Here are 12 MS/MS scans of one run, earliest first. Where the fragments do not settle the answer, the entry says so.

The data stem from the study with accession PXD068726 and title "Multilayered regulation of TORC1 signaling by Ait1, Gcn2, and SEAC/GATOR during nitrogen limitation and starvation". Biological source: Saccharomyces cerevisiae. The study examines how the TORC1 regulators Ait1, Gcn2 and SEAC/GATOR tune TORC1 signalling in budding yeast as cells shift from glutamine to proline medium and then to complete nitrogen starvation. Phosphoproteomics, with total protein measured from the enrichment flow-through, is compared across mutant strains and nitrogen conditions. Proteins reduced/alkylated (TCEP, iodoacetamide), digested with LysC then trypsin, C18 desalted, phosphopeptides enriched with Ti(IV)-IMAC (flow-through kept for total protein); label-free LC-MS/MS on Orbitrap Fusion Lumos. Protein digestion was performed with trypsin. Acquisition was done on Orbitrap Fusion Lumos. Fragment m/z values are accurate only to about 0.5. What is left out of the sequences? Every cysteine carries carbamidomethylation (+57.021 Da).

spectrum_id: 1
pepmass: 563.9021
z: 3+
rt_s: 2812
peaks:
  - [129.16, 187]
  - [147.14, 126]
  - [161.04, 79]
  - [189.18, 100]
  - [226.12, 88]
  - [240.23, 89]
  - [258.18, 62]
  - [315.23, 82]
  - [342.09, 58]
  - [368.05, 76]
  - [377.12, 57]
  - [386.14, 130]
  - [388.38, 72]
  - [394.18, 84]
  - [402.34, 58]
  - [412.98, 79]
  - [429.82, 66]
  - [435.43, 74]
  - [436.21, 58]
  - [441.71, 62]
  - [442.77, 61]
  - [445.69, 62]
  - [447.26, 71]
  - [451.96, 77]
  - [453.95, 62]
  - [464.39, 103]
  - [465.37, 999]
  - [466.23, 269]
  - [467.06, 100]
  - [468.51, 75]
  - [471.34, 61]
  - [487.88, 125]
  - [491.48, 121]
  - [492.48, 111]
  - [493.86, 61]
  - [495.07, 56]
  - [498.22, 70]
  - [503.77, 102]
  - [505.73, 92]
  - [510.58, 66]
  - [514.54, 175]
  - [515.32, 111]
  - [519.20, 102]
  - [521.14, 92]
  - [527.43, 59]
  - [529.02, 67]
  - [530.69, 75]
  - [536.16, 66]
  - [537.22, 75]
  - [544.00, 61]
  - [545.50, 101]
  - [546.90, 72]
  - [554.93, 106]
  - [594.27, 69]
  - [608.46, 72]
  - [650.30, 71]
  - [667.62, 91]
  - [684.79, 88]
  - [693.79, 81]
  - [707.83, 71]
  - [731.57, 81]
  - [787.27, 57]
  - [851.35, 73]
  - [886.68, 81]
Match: TSSFNNT(+79.97)AHETGSEK (likely) or TSS(+79.97)FNNTAHETGSEK (unlikely) or T(+79.97)SSFNNTAHETGSEK (unlikely)
Neutral mass: 1688.684 Da
Peak assignments, assuming the first: {"129.16": "y1-H2O+", "147.14": "y1+", "161.04": "a2+", "189.18": "b2+", "394.18": "y7++", "429.82": "y8++", "471.34": "y9-H3PO4++", "519.20": "b5-H2O+", "521.14": "y5+ or b9++", "536.16": "b10-H3PO4++", "537.22": "b5+", "650.30": "y6+", "787.27": "y7+"}

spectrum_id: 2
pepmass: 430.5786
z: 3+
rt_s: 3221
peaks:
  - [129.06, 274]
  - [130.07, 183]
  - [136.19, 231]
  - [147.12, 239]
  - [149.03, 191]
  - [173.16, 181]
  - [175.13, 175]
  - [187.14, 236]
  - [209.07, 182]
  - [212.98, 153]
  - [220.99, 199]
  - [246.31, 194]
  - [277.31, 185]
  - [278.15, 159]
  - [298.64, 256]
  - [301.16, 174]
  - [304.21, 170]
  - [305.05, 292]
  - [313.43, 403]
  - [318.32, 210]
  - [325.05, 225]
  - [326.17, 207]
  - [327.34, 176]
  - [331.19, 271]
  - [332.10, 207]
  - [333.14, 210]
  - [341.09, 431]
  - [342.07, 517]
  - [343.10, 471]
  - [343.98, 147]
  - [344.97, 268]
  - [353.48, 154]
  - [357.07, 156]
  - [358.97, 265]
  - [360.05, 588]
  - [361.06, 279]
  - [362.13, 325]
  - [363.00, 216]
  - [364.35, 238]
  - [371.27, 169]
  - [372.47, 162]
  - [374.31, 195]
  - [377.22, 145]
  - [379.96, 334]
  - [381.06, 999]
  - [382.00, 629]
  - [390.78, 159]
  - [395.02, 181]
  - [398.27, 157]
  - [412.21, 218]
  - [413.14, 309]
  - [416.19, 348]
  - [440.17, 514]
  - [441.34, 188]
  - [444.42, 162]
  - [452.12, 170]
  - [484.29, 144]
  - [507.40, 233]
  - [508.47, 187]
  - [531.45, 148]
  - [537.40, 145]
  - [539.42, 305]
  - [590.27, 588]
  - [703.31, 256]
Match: RKSS(+79.97)LVVPPAR (likely) or RKS(+79.97)SLVVPPAR (unlikely)
Neutral mass: 1288.714 Da
Peak assignments, assuming the first: {"129.06": "a1+", "175.13": "y1+", "246.31": "y2+", "398.27": "precursor-H3PO4+++", "440.17": "y4+", "539.42": "y5+"}

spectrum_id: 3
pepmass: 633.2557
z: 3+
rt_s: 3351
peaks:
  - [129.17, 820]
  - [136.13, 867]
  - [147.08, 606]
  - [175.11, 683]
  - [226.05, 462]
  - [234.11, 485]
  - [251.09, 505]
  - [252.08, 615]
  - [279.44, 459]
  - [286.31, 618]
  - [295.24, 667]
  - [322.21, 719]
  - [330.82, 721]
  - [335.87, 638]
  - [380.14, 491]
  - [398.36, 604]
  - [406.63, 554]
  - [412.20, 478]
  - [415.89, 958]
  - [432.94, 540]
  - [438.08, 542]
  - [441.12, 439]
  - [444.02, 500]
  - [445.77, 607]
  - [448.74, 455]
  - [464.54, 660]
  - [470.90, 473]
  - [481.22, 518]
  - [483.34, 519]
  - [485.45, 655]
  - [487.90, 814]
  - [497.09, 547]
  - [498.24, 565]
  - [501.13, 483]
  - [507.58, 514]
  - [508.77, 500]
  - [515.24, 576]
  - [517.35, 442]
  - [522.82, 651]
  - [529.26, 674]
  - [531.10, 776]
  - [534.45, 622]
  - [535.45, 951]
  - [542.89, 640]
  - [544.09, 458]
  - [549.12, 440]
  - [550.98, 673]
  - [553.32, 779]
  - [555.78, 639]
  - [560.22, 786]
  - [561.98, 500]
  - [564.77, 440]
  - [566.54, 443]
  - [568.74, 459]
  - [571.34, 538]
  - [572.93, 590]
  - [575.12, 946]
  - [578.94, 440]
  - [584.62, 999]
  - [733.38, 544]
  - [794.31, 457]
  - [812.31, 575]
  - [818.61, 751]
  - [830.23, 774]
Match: LHHNS(+79.97)VSDPVKSEDS(+79.97)S (unlikely) or LHHNS(+79.97)VSDPVKS(+79.97)EDSS (unlikely) or LHHNSVSDPVKS(+79.97)EDS(+79.97)S (unlikely) or LHHNSVS(+79.97)DPVKSEDS(+79.97)S (unlikely)
Neutral mass: 1896.745 Da
Peak assignments, assuming the first: {"251.09": "b2+", "534.45": "b9++"}

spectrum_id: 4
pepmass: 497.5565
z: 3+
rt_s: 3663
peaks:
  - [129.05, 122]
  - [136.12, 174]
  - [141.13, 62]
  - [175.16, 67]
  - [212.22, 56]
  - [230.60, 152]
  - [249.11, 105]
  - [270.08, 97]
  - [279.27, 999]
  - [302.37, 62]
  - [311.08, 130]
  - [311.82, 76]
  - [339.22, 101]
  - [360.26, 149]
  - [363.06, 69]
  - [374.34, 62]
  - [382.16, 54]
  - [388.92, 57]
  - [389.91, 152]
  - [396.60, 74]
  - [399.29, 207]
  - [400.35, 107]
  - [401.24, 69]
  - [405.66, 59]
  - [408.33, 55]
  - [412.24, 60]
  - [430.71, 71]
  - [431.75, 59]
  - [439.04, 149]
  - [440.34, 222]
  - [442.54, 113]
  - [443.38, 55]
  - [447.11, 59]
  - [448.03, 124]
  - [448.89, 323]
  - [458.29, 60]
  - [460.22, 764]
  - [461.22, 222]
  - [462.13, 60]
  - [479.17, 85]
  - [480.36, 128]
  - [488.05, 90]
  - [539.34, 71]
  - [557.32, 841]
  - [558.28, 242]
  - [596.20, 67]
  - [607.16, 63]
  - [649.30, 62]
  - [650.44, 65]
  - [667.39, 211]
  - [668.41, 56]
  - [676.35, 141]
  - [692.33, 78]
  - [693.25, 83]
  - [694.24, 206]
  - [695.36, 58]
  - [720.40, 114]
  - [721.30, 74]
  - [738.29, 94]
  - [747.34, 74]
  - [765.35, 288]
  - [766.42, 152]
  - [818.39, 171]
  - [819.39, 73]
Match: RLSTS(+79.97)S(+79.97)AAPPTSR (unlikely) or RLS(+79.97)TS(+79.97)SAAPPTSR (unlikely) or RLS(+79.97)TSS(+79.97)AAPPTSR (unlikely) or RLST(+79.97)S(+79.97)SAAPPTSR (unlikely)
Neutral mass: 1489.648 Da
Peak assignments, assuming the first: {"129.05": "a1+", "175.16": "y1+", "230.60": "y4++", "270.08": "b2+", "279.27": "y5++", "339.22": "b3-H2O+", "363.06": "y3+", "396.60": "b6++", "440.34": "b4-H2O+", "458.29": "b4+", "460.22": "y4+", "461.22": "y4+ M+1", "539.34": "y5-H2O+", "557.32": "y5+", "558.28": "y5+ M+1", "694.24": "b6-H3PO4+", "695.36": "b6-H3PO4+ M+1", "765.35": "b7-H3PO4+", "766.42": "b7-H3PO4+ M+1"}

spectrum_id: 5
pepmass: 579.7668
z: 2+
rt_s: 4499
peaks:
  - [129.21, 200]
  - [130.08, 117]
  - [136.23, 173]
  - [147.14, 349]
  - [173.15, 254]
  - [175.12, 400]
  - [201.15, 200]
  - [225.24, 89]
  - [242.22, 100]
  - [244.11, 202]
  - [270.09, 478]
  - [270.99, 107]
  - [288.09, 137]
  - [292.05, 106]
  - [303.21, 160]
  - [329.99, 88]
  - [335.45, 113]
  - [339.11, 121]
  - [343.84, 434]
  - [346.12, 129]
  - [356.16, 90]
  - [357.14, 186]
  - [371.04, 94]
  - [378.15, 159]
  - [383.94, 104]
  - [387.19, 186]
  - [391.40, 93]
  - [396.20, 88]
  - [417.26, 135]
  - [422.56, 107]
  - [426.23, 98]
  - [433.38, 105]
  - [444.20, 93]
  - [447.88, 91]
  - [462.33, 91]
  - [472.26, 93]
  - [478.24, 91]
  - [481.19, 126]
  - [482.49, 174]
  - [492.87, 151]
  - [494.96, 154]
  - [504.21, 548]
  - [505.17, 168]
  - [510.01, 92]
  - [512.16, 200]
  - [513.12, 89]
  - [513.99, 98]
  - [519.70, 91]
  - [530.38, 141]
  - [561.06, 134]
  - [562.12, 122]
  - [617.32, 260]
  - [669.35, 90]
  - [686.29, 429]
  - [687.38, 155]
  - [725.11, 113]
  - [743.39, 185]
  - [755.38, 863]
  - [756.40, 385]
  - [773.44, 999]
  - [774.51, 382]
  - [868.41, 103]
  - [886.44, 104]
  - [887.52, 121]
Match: SSLSS(+79.97)LSNQR (likely) or SSLS(+79.97)SLSNQR (unlikely)
Neutral mass: 1157.519 Da
Peak assignments, assuming the first: {"147.14": "a2+", "175.12": "y1+ or b2+", "270.09": "b3-H2O+", "288.09": "b3+", "303.21": "y2+", "343.84": "y6-H3PO4++", "357.14": "b4-H2O+", "417.26": "y3+", "444.20": "b5-H3PO4+", "492.87": "y8++", "504.21": "y4+", "505.17": "y4+ M+1", "617.32": "y5+", "686.29": "y6-H3PO4+", "687.38": "y6-H3PO4+ M+1", "773.44": "y7-H3PO4+", "774.51": "y7-H3PO4+ M+1", "886.44": "b9-H3PO4+ or y8-H3PO4+"}

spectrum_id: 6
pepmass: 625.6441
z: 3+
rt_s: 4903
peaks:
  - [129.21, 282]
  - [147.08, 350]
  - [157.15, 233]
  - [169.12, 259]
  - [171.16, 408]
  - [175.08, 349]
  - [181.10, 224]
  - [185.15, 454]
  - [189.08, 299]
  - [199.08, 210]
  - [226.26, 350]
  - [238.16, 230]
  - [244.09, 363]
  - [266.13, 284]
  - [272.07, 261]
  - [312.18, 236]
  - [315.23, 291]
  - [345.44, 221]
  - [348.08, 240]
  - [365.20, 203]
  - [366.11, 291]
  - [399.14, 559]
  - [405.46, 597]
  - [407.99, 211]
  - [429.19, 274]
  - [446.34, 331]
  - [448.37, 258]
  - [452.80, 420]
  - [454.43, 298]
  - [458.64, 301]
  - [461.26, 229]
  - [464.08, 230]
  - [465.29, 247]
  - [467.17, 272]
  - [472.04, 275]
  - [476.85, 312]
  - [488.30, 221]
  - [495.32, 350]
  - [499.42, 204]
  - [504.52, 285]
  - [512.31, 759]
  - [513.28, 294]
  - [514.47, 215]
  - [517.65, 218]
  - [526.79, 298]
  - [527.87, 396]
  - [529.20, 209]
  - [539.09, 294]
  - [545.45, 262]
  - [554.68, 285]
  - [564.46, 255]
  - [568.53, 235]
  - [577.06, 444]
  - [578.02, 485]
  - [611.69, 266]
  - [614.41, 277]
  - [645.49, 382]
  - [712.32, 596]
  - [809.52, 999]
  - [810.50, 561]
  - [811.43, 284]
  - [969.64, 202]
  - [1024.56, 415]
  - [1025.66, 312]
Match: STTPTS(+79.97)PVSQPSIISHR (probable) or STT(+79.97)PTSPVSQPSIISHR (unlikely)
Backbone bonds with an ion: 9 of 16 | Neutral mass: 1873.910 Da | Order not shown by the fragments: S1-T2, T3-T5, S6-V8, S9-Q10, S12-I13
Peak assignments, assuming the first: {"157.15": "y1-H2O+", "175.08": "y1+", "189.08": "b2+", "272.07": "b3-H2O+", "312.18": "y2+", "399.14": "y3+", "405.46": "y7++", "488.30": "b5+", "512.31": "y4+", "513.28": "y4+ M+1", "577.06": "b12-H3PO4++", "645.49": "y12-H3PO4++", "712.32": "y6+", "809.52": "y7+", "810.50": "y7+ M+1", "1024.56": "y9+", "1025.66": "y9+ M+1"}

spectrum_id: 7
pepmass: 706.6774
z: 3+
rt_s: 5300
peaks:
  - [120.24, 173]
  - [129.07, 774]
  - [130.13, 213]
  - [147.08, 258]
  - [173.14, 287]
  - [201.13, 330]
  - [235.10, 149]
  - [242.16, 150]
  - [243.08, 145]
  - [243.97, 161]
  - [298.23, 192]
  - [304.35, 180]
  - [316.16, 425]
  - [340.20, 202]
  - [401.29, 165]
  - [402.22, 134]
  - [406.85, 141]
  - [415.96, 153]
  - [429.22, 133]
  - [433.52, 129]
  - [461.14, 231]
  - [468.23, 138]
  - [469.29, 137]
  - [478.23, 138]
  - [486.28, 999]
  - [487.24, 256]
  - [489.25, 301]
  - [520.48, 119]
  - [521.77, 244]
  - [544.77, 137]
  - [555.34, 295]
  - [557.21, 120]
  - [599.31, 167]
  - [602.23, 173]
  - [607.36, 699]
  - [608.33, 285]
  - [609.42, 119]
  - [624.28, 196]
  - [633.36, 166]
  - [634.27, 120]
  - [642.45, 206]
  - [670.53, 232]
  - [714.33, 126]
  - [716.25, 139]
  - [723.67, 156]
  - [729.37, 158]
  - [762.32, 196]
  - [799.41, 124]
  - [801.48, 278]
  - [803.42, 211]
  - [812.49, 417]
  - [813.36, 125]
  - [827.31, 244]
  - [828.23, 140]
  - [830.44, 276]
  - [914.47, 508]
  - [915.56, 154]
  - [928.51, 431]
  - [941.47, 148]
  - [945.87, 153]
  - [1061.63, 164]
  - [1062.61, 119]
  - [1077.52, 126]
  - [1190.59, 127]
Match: LSDIKLEDFETSSS(+79.97)PNKK (probable)
Backbone bonds with an ion: 11 of 17 | Neutral mass: 2117.010 Da | Order not shown by the fragments: L1-S2, K5-L6, S12-S14, P15-K17
Peak assignments: {"129.07": "y1-H2O+", "147.08": "y1+", "173.14": "a2+", "201.13": "b2+", "298.23": "b3-H2O+", "316.16": "b3+", "429.22": "b4+", "486.28": "y4+", "487.24": "y4+ M+1", "555.34": "y5-H3PO4+", "607.36": "y16-H3PO4+++", "642.45": "y6-H3PO4+ or a6+", "670.53": "b6+", "729.37": "y7-H3PO4+", "799.41": "b7+", "827.31": "y7+", "828.23": "y7+ M+1", "830.44": "y8-H3PO4+", "914.47": "b8+", "915.56": "b8+ M+1", "928.51": "y8+", "1061.63": "b9+", "1062.61": "b9+ M+1", "1190.59": "b10+"}

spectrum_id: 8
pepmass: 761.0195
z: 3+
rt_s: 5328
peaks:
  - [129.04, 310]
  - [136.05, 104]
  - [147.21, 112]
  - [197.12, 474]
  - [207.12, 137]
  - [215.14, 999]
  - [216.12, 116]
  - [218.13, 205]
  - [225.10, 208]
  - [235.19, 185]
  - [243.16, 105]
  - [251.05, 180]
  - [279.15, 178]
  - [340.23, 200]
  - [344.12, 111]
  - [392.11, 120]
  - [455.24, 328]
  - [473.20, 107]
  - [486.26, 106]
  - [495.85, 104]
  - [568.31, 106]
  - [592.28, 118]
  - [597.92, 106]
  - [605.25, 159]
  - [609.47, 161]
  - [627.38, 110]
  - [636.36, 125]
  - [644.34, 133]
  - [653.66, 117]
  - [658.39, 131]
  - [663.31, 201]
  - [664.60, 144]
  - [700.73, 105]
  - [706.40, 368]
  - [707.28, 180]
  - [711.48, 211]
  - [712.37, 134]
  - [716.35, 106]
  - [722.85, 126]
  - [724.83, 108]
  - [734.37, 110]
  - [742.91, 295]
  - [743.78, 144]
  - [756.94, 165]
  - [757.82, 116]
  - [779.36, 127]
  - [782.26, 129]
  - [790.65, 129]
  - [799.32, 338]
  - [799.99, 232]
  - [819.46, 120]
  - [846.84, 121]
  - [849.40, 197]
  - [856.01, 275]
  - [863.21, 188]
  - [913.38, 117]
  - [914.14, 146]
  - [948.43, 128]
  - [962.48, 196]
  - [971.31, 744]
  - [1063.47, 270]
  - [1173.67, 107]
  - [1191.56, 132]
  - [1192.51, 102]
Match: EIDDLLS(+79.97)SHKDEITSGNEAK (likely) or EIDDLLSS(+79.97)HKDEITSGNEAK (unlikely)
Neutral mass: 2280.037 Da
Peak assignments, assuming the first: {"129.04": "y1-H2O+", "147.21": "y1+", "215.14": "a2+", "218.13": "y2+", "225.10": "b2-H2O+", "243.16": "b2+", "340.23": "b3-H2O+", "455.24": "b4-H2O+", "473.20": "b4+", "568.31": "b5-H2O+", "605.25": "y6+", "658.39": "b11-H2O++", "706.40": "y7+", "707.28": "y7+ M+1", "722.85": "b12-H2O++", "742.91": "y14-H3PO4++", "779.36": "b13-H2O++", "799.32": "y15-H3PO4++", "819.46": "y8+", "856.01": "y16-H3PO4++", "948.43": "y9+", "962.48": "y17++", "971.31": "y18-H3PO4++", "1063.47": "y10+", "1191.56": "y11+", "1192.51": "y11+ M+1"}

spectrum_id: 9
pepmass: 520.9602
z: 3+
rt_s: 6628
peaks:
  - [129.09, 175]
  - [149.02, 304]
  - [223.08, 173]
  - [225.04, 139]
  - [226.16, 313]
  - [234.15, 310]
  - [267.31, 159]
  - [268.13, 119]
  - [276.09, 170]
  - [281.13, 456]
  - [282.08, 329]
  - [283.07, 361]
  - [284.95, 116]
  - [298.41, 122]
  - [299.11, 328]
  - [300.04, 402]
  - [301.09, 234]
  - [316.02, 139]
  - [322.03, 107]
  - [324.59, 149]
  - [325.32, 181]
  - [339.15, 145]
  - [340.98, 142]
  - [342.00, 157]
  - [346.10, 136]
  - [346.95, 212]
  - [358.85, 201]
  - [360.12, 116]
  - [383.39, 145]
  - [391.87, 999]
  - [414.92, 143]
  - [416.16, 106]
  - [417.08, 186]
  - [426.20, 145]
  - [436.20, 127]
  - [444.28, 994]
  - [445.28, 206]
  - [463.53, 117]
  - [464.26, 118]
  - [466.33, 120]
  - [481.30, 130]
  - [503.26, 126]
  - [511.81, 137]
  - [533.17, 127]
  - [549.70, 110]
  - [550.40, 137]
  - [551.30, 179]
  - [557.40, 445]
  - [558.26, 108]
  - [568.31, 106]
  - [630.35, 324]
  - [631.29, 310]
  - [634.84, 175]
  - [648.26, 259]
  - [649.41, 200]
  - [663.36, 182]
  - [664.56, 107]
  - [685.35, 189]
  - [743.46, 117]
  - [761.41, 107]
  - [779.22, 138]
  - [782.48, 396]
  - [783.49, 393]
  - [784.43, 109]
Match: QRT(+79.97)ISLPQLPLSK (probable) or QRTIS(+79.97)LPQLPLSK (unlikely)
Backbone bonds with an ion: 5 of 12 | Neutral mass: 1559.859 Da | Order not shown by the fragments: Q1-L6, P10-L11, S12-K13
Peak assignments, assuming the first: {"129.09": "y1-H2O+", "234.15": "y2+", "391.87": "y7++", "444.28": "y4+", "445.28": "y4+ M+1", "481.30": "b4-H3PO4+", "557.40": "y5+", "558.26": "y5+ M+1", "568.31": "b5-H3PO4+", "648.26": "b5-H2O+", "685.35": "y6+", "761.41": "b6-H2O+", "782.48": "y7+"}

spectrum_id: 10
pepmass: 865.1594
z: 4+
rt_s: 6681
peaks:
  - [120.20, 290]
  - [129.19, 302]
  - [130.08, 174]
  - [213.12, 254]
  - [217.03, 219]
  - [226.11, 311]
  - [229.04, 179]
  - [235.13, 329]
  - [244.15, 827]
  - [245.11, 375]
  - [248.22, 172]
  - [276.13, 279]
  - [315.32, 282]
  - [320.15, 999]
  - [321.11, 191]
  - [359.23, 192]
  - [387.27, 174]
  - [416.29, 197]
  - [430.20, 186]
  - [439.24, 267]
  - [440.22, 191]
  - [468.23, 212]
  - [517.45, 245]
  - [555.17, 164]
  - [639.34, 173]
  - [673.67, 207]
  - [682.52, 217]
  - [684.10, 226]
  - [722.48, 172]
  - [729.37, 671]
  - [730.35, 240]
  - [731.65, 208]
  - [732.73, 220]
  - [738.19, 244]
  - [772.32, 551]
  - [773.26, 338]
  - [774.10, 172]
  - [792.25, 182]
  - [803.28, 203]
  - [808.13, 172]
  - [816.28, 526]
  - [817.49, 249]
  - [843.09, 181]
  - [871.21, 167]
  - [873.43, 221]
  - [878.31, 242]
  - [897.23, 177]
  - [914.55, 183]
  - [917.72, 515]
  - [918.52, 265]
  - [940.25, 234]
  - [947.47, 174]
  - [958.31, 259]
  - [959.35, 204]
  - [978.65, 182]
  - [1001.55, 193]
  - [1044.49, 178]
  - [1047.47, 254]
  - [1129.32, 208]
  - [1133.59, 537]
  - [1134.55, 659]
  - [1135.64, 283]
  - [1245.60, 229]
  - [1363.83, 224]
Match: RSS(+79.97)MTLDSPFNFTTSTLQPHQQTPPSSAASR (unlikely) or RSSMT(+79.97)LDSPFNFTTSTLQPHQQTPPSSAASR (unlikely) or RS(+79.97)SMTLDSPFNFTTSTLQPHQQTPPSSAASR (unlikely)
Neutral mass: 3456.608 Da
Peak assignments, assuming the first: {"120.20": "imm(F)", "129.19": "a1+", "226.11": "b2-H2O+", "244.15": "b2+", "682.52": "y13++", "738.19": "b6-H2O+", "772.32": "y8+", "773.26": "y8+ M+1", "803.28": "y15++", "871.21": "b7+", "873.43": "y9+", "878.31": "b16-H3PO4++", "897.23": "y17++", "940.25": "b8-H2O+", "947.47": "y18++", "958.31": "b8+", "1001.55": "y10+", "1047.47": "b19-H3PO4++", "1129.32": "y11+", "1363.83": "y13+"}

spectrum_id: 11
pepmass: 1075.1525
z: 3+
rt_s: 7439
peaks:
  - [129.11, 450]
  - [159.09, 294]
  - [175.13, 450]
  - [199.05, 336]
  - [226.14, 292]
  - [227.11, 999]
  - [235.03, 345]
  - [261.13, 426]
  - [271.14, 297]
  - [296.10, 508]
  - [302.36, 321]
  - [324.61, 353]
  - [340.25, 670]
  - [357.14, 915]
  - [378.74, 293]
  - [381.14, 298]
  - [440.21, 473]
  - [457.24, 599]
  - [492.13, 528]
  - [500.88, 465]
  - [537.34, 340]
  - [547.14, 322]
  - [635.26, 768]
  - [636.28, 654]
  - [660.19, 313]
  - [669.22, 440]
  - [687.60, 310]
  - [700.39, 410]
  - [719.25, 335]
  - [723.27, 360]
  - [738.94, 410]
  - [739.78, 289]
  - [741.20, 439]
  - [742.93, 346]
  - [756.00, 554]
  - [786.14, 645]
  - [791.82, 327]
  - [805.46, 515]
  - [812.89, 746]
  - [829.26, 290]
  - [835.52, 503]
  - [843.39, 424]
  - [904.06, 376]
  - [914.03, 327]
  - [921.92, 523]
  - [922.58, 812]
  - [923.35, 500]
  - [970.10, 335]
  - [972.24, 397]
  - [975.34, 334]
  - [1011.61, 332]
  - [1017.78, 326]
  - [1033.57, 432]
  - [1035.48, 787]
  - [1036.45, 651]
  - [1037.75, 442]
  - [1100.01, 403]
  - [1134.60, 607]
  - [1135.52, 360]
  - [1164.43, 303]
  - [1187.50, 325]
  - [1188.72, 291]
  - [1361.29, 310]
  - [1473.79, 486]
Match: NELMKTSCGS(+79.97)PCYAAPELVISAEPYEAR (possible) or NELMKTS(+79.97)CGSPCYAAPELVISAEPYEAR (unlikely) or NELMKT(+79.97)SCGSPCYAAPELVISAEPYEAR (unlikely)
Neutral mass: 3222.436 Da
Peak assignments, assuming the first: {"175.13": "y1+", "226.14": "b2-H2O+", "357.14": "b3+", "635.26": "y5+", "723.27": "b12++", "756.00": "b13-H3PO4++", "835.52": "y7+", "922.58": "y8+", "970.10": "y17++", "1035.48": "y9+", "1036.45": "y9+ M+1", "1134.60": "y10+", "1135.52": "y10+ M+1", "1187.50": "b11-H3PO4+", "1473.79": "y13+"}

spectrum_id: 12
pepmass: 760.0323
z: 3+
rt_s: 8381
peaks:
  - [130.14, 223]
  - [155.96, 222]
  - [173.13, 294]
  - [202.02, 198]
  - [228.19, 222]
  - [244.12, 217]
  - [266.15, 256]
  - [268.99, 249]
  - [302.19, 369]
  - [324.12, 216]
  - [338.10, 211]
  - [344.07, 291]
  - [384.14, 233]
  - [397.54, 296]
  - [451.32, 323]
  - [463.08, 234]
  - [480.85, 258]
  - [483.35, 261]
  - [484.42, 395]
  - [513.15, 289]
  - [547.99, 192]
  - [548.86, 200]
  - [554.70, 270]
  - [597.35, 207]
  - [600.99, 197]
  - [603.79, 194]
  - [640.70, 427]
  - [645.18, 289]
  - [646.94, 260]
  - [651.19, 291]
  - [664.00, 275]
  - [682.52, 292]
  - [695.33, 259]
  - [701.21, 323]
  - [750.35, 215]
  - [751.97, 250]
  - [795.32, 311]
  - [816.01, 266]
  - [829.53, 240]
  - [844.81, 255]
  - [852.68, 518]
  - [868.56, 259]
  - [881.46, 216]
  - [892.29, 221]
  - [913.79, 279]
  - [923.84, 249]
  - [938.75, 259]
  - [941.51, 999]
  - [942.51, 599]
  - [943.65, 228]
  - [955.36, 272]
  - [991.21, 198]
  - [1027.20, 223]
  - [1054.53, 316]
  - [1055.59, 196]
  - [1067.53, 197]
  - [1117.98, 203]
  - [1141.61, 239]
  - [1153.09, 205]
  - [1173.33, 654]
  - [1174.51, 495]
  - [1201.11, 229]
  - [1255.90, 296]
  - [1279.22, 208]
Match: EAT(+79.97)GQDEVLNSITNELSHIK (likely) or EATGQDEVLNS(+79.97)ITNELSHIK (unlikely)
Neutral mass: 2277.075 Da
Peak assignments, assuming the first: {"173.13": "a2+", "397.54": "y3+", "484.42": "y4+", "597.35": "y5+", "682.52": "b6+", "941.51": "y8+ or b17++", "1054.53": "y9+", "1055.59": "y9+ M+1", "1141.61": "y10+", "1255.90": "y11+"}